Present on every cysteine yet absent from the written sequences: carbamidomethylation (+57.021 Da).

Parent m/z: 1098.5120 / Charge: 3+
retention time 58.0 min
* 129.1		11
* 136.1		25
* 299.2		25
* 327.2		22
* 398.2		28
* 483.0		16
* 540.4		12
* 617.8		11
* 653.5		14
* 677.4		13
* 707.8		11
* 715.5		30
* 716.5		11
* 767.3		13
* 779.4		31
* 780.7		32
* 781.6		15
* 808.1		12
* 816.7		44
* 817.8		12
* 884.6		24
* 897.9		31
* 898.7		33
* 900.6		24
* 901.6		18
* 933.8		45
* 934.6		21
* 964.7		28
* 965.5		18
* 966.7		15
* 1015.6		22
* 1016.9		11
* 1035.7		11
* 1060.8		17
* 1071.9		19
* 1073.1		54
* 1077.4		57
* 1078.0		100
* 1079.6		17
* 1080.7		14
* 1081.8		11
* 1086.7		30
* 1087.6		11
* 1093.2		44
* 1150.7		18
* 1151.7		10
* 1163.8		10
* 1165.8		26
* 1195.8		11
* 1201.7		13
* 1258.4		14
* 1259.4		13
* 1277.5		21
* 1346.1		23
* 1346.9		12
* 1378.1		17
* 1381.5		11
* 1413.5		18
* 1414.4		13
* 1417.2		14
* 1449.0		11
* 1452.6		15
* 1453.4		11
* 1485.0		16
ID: YYAAAHNLRPQQFAYAYDAN(+0.98)GKPM(+15.99)SWSR (0.80)
Precursor neutral mass: 3292.514 Da
Fragment ions:
779.4 → y6
964.7 → y8
483.0 → y8²⁺
1079.6 → y9
1150.7 → y10
1195.8 → y20²⁺
1378.1 → y23²⁺
1413.5 → y24²⁺
1449.0 → y25²⁺
327.2 → b2
398.2 → b3
677.4 → b6
780.7 → b13²⁺
816.7 → b14²⁺
897.9 → b15²⁺
933.8 → b16²⁺
1165.8 → b20²⁺
1258.4 → b22²⁺
299.2 → a2
540.4 → b5 or y9²⁺
1060.8 → b9 or y18-NH3²⁺
136.1 → imm(Y)
965.5 → y8+i
1080.7 → y9+i
1151.7 → y10+i

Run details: This one is from Toxoplasma gondii. Enzyme used for proteolysis: trypsin. Instrument for these spectra: Orbitrap Eclipse. Fragment masses are of low resolution, good to about 0.5 m/z.